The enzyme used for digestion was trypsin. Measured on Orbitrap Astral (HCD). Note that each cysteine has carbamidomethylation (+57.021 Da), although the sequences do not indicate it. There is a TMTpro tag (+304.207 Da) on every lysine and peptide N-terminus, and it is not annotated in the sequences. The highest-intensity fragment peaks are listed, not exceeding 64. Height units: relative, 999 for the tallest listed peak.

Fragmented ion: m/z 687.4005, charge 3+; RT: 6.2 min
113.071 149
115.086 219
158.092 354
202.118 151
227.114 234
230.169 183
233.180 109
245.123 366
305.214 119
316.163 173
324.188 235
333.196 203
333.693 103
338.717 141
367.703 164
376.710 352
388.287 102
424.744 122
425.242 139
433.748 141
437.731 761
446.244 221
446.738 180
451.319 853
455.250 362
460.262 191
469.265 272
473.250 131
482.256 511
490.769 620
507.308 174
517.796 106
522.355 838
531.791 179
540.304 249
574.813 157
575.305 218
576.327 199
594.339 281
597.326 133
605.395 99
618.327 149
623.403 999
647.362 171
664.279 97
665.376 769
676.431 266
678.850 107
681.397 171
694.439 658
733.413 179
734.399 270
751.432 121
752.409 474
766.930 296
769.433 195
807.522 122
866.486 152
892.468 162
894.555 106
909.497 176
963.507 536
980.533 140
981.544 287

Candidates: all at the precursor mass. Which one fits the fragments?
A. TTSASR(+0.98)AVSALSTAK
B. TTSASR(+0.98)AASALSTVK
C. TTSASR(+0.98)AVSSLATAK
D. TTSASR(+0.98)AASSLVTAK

C fits best.

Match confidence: high
Assignments:
- int(SR(+0.98)-H2O), 227.114
- int(SR(+0.98)), 245.123
- tag ion, 305.214
- int(ASR(+0.98)), 316.163
- y4-H2O++, 338.717
- b6-H2O++, 446.244
- b6-NH3++, 446.738
- y1, 451.319
- b6++, 455.250
- b7-NH3++, 482.256
- b7++, 490.769
- b2, 507.308
- y2, 522.355
- b8-NH3++, 531.791
- b8++, 540.304
- b9-H2O++, 574.813
- b9-NH3++, 575.305
- b3-H2O, 576.327
- b3, 594.339
- y3-H2O, 605.395
- b10-H2O++, 618.327
- y3, 623.403
- b4-H2O, 647.362
- b4, 665.376
- y4-H2O, 676.431
- precursor-H2O+++, 681.397
- y4, 694.439
- b5-H2O, 734.399
- b5, 752.409
- y5, 807.522
- b6-NH3, 892.468
- y6, 894.555
- b6, 909.497
- b7-NH3, 963.507
- b7, 980.533